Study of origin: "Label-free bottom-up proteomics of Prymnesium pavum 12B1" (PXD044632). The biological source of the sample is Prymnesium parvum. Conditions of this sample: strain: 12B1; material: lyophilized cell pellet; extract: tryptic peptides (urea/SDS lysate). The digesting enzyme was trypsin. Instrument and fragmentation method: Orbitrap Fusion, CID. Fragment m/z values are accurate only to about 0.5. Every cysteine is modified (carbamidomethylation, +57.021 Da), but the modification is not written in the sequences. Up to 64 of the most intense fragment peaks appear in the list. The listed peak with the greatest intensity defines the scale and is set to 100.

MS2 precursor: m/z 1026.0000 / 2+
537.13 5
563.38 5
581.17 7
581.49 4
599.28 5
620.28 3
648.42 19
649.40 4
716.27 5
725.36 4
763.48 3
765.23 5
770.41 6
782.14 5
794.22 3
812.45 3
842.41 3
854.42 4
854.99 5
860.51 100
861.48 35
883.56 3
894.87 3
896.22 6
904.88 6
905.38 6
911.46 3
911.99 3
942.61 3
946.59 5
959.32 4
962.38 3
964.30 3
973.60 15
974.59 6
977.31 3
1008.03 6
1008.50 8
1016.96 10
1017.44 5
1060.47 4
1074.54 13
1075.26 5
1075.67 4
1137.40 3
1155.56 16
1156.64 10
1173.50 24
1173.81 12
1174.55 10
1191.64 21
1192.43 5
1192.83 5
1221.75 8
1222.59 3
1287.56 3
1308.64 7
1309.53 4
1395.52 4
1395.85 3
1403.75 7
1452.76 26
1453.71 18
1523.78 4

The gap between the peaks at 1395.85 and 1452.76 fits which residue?
That is a gap of 56.91, so it matches glycine (G) (residue mass 57.02).

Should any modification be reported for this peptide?
Nope.

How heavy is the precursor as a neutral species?
The neutral mass is 2049.985 Da, from (m/z − 1.00728) × 2.

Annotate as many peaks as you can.
599.28: b8+, 648.42: y6+, 649.40: y6+ M+1, 725.36: b10-H2O+, 763.48: y7+, 812.45: b11-H2O+, 842.41: y8-H2O+, 860.51: y8+, 861.48: y8+ M+1, 911.46: y19++, 973.60: y9+, 974.59: y9+ M+1, 1016.96: precursor-H2O++, 1060.47: b13-H2O+, 1074.54: y10+, 1173.50: b14-H2O+, 1191.64: b14+, 1221.75: y11+, 1222.59: y11+ M+1, 1308.64: y12+, 1309.53: y12+ M+1, 1395.85: y13+, 1403.75: b16+, 1452.76: y14+, 1453.71: y14+ M+1, 1523.78: y15+

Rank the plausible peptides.
* AGTGGPSAGSSFTLPDGTTITR [high]

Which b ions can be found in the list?
b8, b14 and b16.